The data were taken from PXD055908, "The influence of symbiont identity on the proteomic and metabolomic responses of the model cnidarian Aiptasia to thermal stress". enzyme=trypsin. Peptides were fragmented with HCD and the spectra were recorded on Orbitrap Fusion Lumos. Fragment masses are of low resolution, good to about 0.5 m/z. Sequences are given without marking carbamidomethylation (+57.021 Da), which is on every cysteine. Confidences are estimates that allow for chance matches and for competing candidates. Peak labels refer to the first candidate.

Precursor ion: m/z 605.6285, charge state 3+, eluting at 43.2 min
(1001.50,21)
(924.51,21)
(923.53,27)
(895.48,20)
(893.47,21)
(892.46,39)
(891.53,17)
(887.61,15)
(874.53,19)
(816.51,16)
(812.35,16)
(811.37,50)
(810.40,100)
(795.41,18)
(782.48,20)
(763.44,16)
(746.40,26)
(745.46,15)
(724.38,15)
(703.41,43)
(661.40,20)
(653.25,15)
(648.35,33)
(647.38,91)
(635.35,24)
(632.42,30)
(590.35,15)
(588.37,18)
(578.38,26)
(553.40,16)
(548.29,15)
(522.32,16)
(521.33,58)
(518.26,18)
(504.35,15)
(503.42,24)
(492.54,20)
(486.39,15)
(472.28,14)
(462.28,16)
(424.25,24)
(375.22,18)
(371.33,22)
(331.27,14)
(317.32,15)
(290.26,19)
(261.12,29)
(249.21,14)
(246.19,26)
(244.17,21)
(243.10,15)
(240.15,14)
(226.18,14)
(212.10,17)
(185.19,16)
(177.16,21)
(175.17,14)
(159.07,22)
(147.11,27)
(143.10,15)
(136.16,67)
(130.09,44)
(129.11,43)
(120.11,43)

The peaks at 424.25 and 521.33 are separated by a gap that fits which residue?
The two peaks differ by 97.08; this matches proline (P), residue mass 97.05.

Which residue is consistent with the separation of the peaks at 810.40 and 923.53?
Delta = 113.13; match: leucine or isoleucine (L/I) (residue mass 113.08).

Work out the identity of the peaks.
imm F = 120.11, a1 or y1-H2O = 129.11, y1-NH3 = 130.09, imm Y = 136.16, y1 = 147.11, y2-NH3 = 244.17, y2 = 261.12, b3 = 371.33, y3 = 424.25, b7²⁺ = 462.28, y8²⁺ = 503.42, y4 = 521.33, y4 M+1 = 522.32, y5 = 635.35, b5 = 647.38, b5 M+1 = 648.35, y6-NH3 = 746.40, y6 = 763.44, b6 = 810.40, b6 M+1 = 811.37, y7 = 892.46, y7 M+1 = 893.47, b7 = 923.53

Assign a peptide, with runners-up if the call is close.
RVDFEYIEQNPYNK, confident, 99%

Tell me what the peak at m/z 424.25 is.
The peak at m/z 424.25 belongs to y3, i.e. the last 3 residues (YNK), charge 1+.

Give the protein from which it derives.
Glutathione S-transferase omega (A0A913Y1N5), residues 28 to 41.

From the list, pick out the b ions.
b3, b5, b6 and b7.